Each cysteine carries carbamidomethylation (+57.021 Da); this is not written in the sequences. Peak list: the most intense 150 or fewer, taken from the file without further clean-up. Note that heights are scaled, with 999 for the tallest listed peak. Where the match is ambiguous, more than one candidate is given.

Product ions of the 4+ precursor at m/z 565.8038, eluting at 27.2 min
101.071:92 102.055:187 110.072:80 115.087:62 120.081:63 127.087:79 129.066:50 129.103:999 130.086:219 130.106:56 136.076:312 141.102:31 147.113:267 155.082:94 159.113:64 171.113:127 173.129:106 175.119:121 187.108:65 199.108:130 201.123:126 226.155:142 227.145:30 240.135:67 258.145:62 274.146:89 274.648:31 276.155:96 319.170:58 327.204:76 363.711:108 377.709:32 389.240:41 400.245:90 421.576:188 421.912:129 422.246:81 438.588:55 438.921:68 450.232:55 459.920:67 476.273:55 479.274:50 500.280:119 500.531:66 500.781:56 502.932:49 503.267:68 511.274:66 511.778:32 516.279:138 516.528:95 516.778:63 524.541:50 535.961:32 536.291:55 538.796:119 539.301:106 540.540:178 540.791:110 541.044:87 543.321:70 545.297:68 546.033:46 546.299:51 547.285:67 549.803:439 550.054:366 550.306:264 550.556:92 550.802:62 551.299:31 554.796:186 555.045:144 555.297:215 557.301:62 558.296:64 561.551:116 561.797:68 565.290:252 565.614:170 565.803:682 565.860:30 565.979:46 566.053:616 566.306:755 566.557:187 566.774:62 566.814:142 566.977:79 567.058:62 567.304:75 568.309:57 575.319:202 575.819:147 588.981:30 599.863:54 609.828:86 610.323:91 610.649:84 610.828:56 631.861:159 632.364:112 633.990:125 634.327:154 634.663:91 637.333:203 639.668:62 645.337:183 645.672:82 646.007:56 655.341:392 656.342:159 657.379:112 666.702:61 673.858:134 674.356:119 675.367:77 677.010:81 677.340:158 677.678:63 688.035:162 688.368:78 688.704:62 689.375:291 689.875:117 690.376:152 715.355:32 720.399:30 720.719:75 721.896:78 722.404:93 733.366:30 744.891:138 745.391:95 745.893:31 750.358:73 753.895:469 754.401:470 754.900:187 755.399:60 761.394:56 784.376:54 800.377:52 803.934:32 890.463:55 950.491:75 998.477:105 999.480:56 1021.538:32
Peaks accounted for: 147.113: y1 | 276.155: y2 | 389.240: y3 | 476.273: y4 | 950.491: y8 | 1021.538: y9 | 511.274: y9(2+) | 575.319: y10(2+) | 631.861: y11(2+) | 421.576: y11(3+) | 689.375: y12(2+) | 459.920: y12(3+) | 753.895: y13(2+) | 502.932: y13(3+) | 535.961: y14(3+) | 890.463: y16(2+) | 645.337: y18(3+) | 688.035: y19(3+) | 516.279: y19(4+) | 540.540: y20(4+) | 199.108: b2 | 327.204: b3 | 655.341: b7 | 377.709: b8(2+) | 998.477: b10 | 129.103: y1-H2O | 130.086: y1-NH3 | 258.145: y2-H2O | 479.274: y9-CH4SO(2+) | 543.321: y10-CH4SO(2+) | 599.863: y11-CH4SO(2+) | 657.379: y12-CH4SO(2+) | 721.896: y13-CH4SO(2+) | 744.891: y13-H2O(2+) | 637.333: b7-H2O | 319.170: b7-H2O(2+) | 547.285: b11-H2O(2+) | 171.113: a2 | 549.803: p-CH4SO(4+) | 561.551: p-NH3(4+) | 565.803: p(4+) | 101.071: imm(Q) | 102.055: imm(E) | 130.106: y1-H2O+i | 421.912: y11(3+)+i | 422.246: y11(3+)+2i | 503.267: y13(3+)+i | 511.778: y9(2+)+i | 516.528: y19(4+)+i | 516.778: y19(4+)+2i | 536.291: y14(3+)+i | 540.791: y20(4+)+i | 541.044: y20(4+)+2i | 550.054: p-CH4SO(4+)+i | 550.306: p-CH4SO(4+)+2i | 550.556: p-CH4SO(4+)+3i | 561.797: p-NH3(4+)+i | 566.053: p(4+)+i | 566.306: p(4+)+2i | 566.557: p(4+)+3i | 575.819: y10(2+)+i | 632.364: y11(2+)+i | 645.672: y18(3+)+i | 646.007: y18(3+)+2i | 656.342: b7+i | 688.368: y19(3+)+i | 688.704: y19(3+)+2i | 689.875: y12(2+)+i | 690.376: y12(2+)+2i | 722.404: y13-CH4SO(2+)+i | 745.391: y13-H2O(2+)+i | 745.893: y13-H2O(2+)+2i | 754.401: y13(2+)+i | 754.900: y13(2+)+2i | 755.399: y13(2+)+3i | 999.480: b10+i
Top hit: TPKGPSSVEDIKAKM(+15.99)QASIEK [99%]
Precursor error: +3.6 ppm | Bond coverage: 15 of 20 | Stretches of unproven order: G4-P5, K14-A17

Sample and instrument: The sample under study is from Homo sapiens. Recorded for this sample: strain: K562; material: nuclear fraction; extract: total protein; method: nanoLC-MS/MS Q Exactive Plus, data-dependent; fraction: unfractionated. Proteins were subjected to digestion with trypsin. Fragmentation was done with HCD.